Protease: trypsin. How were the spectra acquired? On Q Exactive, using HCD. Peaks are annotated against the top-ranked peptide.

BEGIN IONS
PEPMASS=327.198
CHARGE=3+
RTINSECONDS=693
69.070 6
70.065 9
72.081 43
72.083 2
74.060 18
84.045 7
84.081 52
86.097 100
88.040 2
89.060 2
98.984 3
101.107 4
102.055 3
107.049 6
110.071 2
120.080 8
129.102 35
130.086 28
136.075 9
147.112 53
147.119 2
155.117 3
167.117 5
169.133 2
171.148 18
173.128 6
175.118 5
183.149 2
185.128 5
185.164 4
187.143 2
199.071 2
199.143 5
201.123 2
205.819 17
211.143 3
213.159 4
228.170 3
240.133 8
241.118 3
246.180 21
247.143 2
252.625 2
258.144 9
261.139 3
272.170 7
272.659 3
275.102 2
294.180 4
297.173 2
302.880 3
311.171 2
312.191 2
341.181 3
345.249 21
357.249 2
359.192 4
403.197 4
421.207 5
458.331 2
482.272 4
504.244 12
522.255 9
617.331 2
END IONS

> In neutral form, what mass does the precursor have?
The expression (m/z − 1.00728) × 3 evaluates to 978.572 Da.

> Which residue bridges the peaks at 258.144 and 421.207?
The gap equals 163.063 and corresponds to tyrosine (Y), which has a residue mass of 163.063.

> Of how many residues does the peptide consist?
The peptide is 8 residues long.

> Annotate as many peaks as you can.
72.081 is Imm-V, 74.060 is y1²⁺, 84.045 is Imm-E-H2O, 84.081 is Imm-K-NH3, 86.097 is Imm-L/I, 101.107 is a1, 102.055 is Imm-E, 129.102 is y1-H2O, 130.086 is y1-NH3, 136.075 is Imm-Y, 147.112 is y1, 171.148 is internal VV-CO, 173.128 is y3²⁺, 185.164 is internal IV-CO, 199.143 is internal VV, 213.159 is internal IV, 228.170 is y2-H2O, 240.133 is b2-H2O, 241.118 is b2-NH3, 246.180 is y2, 252.625 is b4-H2O²⁺, 258.144 is b2, 345.249 is y3, 359.192 is b6-NH3²⁺, 403.197 is b3-H2O, 421.207 is b3, 458.331 is y4, 504.244 is b4-H2O, 522.255 is b4, 617.331 is b5-H2O

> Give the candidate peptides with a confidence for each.
KEYTIVVK
Probability: 0.99